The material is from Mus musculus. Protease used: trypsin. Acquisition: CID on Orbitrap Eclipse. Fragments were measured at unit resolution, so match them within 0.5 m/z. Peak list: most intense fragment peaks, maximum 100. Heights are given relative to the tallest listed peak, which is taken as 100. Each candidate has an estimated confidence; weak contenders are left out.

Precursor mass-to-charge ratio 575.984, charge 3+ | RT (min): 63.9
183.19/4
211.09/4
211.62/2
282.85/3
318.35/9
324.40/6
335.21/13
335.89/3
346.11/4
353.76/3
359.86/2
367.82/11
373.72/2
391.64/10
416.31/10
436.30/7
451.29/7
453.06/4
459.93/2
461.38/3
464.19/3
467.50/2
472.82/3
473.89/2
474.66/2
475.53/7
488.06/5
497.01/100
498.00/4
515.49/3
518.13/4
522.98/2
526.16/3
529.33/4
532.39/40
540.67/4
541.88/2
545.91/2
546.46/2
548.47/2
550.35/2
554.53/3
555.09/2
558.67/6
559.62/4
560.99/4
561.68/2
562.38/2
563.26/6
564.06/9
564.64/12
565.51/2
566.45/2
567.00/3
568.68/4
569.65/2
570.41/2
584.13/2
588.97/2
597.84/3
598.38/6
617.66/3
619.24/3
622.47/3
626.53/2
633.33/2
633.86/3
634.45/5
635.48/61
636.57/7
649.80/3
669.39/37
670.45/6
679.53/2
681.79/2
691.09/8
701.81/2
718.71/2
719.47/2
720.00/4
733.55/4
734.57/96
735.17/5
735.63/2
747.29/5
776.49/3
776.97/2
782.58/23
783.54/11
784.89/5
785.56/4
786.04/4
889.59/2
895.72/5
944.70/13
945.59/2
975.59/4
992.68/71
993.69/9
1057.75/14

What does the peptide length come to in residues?
A total of 13 residues.

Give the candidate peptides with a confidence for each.
[+304.2071]-MQAVPLLHGEGNR (99%)

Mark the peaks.
318.35 = b3++ | 335.21 = y6++ | 367.82 = b4++ | 391.64 = y7++ | 416.31 = b5++ | 436.30 = b1 | 497.01 = y9++ | 532.39 = y5 | 564.64 = b2 | 565.51 = b2 isotope | 626.53 = b9++ | 635.48 = b3 | 636.57 = b3 isotope | 669.39 = y6 | 670.45 = y6 isotope | 691.09 = b10++ | 734.57 = b4 | 782.58 = y7 | 783.54 = y7 isotope | 944.70 = b6 | 945.59 = b6 isotope | 992.68 = y9 | 993.69 = y9 isotope | 1057.75 = b7

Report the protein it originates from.
Aryl-hydrocarbon-interacting protein-like 1 (Aipl1, Q924K1), residues 175 to 187.

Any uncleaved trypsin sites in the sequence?
No.

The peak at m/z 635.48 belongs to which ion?
The identity of the m/z 635.48 peak is b3: the first 3 residues (MQA), charge 1+.

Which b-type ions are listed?
b1, b2, b3, b4, b5, b6, b7, b9 and b10.